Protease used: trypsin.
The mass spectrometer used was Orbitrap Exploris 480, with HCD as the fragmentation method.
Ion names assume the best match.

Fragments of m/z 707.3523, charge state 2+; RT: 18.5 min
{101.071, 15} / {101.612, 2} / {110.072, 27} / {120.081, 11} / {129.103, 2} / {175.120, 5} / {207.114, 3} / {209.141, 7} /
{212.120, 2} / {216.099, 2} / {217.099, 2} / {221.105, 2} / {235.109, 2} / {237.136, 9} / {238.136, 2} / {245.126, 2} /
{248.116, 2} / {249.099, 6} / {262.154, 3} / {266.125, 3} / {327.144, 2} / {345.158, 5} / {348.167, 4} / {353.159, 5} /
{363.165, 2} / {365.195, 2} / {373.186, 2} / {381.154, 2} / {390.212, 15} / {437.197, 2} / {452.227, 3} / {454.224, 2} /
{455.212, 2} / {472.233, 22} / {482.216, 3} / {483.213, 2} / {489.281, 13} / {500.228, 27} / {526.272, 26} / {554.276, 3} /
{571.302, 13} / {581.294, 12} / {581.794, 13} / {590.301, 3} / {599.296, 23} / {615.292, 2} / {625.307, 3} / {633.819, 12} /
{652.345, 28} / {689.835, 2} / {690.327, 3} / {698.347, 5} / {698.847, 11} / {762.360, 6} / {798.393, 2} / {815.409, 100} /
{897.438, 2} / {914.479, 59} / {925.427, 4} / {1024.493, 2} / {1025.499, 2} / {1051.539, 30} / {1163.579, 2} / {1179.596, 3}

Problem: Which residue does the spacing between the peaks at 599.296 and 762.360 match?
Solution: The gap amounts to 163.064; the matching residue is tyrosine (Y) at residue mass 163.063.

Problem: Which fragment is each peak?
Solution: 101.071 [Imm-Q]; 110.072 [Imm-H]; 120.081 [Imm-F]; 175.120 [y1]; 207.114 [a2]; 209.141 [internal-HV-CO]; 216.099 [internal-SQ]; 217.099 [b2-H2O]; 235.109 [b2]; 237.136 [internal-HV]; 245.126 [y2-NH3]; 262.154 [y2]; 266.125 [internal-QH]; 345.158 [b3-H2O]; 353.159 [internal-SQH]; 363.165 [b3]; 365.195 [internal-QHV]; 373.186 [y4-NH3]; 390.212 [y4]; 452.227 [internal-SQHV]; 472.233 [a4]; 482.216 [b4-H2O]; 489.281 [y5]; 500.228 [b4]; 526.272 [y9++]; 571.302 [a5]; 581.794 [y10-NH3++]; 590.301 [y10++]; 599.296 [b5]; 625.307 [y11-NH3++]; 633.819 [y11++]; 652.345 [y6]; 698.347 [precursor-H2O++]; 762.360 [b6]; 815.409 [y7]; 914.479 [y8]; 925.427 [b7]; 1024.493 [b8]; 1025.499 [b8 M+1]; 1051.539 [y9]; 1179.596 [y10]

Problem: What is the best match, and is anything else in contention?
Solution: FSQHVYYVGASR (firm)